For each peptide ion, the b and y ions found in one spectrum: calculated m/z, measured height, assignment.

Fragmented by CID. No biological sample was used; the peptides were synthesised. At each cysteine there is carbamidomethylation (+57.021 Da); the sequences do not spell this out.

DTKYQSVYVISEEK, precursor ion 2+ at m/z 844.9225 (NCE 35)
276.155	3	y2
345.177	2	b3
405.198	2	y3
492.230	20	y4
493.235	3	b8++
508.240	13	b4
591.306	1	y10++
605.314	16	y5
636.299	6	b5
704.383	12	y6
707.348	2	b12++
723.331	3	b6
736.885	38	y12++
771.870	2	b13++
787.409	100	y13++
822.399	10	b7
867.446	35	y7
966.514	12	y8
985.463	4	b8
1053.546	42	y9
1084.531	7	b9
1181.605	38	y10
1197.615	11	b10
1284.647	2	b11
1344.668	45	y11
1413.690	3	b12
1542.732	2	b13

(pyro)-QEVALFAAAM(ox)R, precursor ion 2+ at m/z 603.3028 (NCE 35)
175.119	1	y1
322.154	9	y2
340.150	13	b3
341.671	2	y6++
393.191	27	y3
398.213	1	y7++
411.187	51	b4
433.731	2	y8++
464.229	44	y4
483.266	5	y9++
524.271	74	b5
535.266	83	y5
547.787	2	y10++
671.340	58	b6
682.334	100	y6
742.377	34	b7
795.418	18	y7
813.414	21	b8
866.455	6	y8
884.451	7	b9
1031.487	5	b10

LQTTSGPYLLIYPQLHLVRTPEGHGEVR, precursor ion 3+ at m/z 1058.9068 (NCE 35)
343.198	1	b3
569.292	2	y10++
588.299	2	b6
618.826	3	y11++
654.332	8	y6
685.352	2	b7
743.897	2	y13++
800.439	2	y14++
848.415	1	b8
864.469	2	y15++
880.427	3	y8
913.496	72	b16++
961.499	6	b9
981.475	3	y9
994.527	85	y17++
1051.069	10	y18++
1074.583	2	b10
1097.623	1	b19++
1107.611	79	y19++
1137.576	2	y10
1148.147	2	b20++
1164.153	27	y20++
1187.667	3	b11
1245.684	6	y21++
1261.194	5	b22++
1289.705	1	b23++
1294.211	90	y22++
1322.722	89	y23++
1350.730	3	b12
1358.234	5	b24++
1366.238	61	y24++
1416.761	52	y25++
1447.783	2	b13
1451.266	5	b26++
1467.285	100	y26++
1500.801	2	b27++

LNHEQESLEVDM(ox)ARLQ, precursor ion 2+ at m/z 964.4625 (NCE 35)
365.193	5	b3
416.262	6	y3
487.299	6	y4
494.236	10	b4
622.294	9	b5
634.334	27	y5
721.317	5	b12++
749.361	37	y6
751.337	23	b6
782.370	1	y13++
834.886	31	b14++
838.369	8	b7
848.429	28	y7
850.899	100	y14++
891.428	44	b15++
907.921	10	y15++
951.453	9	b8
977.472	26	y8
1080.496	28	b9
1090.556	14	y9
1177.588	40	y10
1179.564	35	b10
1294.591	22	b11
1306.631	19	y11
1434.689	22	y12
1441.626	4	b12
1512.663	4	b13
1563.732	14	y13

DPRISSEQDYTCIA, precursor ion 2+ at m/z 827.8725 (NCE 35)
363.170	3	y3
369.188	1	b3
464.217	3	y4
482.272	2	b4
569.304	2	b5
596.267	2	b10++
627.281	2	y5
646.791	3	b11++
656.336	2	b6
721.833	4	y12++
726.807	29	b12++
742.308	3	y6
770.359	9	y13++
783.349	100	b13++
785.379	6	b7
870.366	3	y7
913.437	7	b8
999.409	2	y8
1028.464	4	b9
1086.441	2	y9
1173.473	3	y10
1191.528	11	b10
1286.557	1	y11
1292.575	9	b11
1452.606	4	b12

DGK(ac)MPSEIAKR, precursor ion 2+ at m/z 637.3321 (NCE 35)
303.214	1	y2
343.161	68	b3
374.251	4	y3
400.735	2	y7++
466.255	5	y8++
474.202	5	b4
487.335	5	y4
551.308	9	y9++
571.254	2	b5
579.819	62	y10++
616.378	2	y5
703.410	3	y6
787.329	2	b7
800.462	100	y7
900.413	2	b8
931.503	35	y8

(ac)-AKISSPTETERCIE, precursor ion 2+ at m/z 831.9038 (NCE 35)
242.150	2	b2
355.234	23	b3
421.175	2	y3
442.266	8	b4
529.298	7	b5
567.758	4	y9++
577.276	18	y4
611.274	2	y10++
621.820	2	b11++
701.835	41	b12++
706.319	8	y5
711.332	3	y12++
727.398	2	b7
758.377	32	b13++
775.380	44	y13++
807.367	25	y6
856.441	2	b8
936.409	8	y7
1037.457	5	y8
1086.531	4	b10
1134.510	100	y9
1221.542	44	y10
1242.632	4	b11
1308.574	84	y11
1421.658	22	y12

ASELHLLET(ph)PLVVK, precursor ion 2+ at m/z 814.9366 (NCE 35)
246.181	8	y2
288.119	7	b3
345.250	11	y3
401.203	6	b4
433.225	2	y7++
447.240	5	b8++
458.334	9	y4
489.767	12	y8++
537.747	11	b9++
538.262	34	b5
546.309	5	y9++
555.386	100	y5
586.273	21	b10++
614.839	41	y10++
642.815	24	b11++
651.346	57	b6
671.381	31	y11++
692.350	33	b12++
735.902	17	y12++
736.400	26	y6
741.884	30	b13++
764.430	78	b7
779.418	30	y13++
865.443	17	y7
893.473	28	b8
978.527	39	y8
1074.487	2	b9
1091.611	32	y9
1171.539	5	b10
1228.670	11	y10
1284.624	14	b11
1341.754	3	y11
1383.692	26	b12
1482.760	10	b13